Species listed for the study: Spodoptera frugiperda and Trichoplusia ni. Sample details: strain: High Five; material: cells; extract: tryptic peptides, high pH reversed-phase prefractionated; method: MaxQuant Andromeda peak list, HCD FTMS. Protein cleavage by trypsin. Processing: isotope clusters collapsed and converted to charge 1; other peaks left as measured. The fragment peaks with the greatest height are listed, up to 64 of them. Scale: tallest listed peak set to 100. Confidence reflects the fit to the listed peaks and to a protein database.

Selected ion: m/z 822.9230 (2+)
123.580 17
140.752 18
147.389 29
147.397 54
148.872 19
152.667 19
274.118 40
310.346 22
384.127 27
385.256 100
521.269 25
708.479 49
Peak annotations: 385.256 y3; 708.479 y6; 274.118 b2
Peptide call: SWTETANM[+15.9949]PILPIR (0.60)
Precursor neutral mass: 1643.831 Da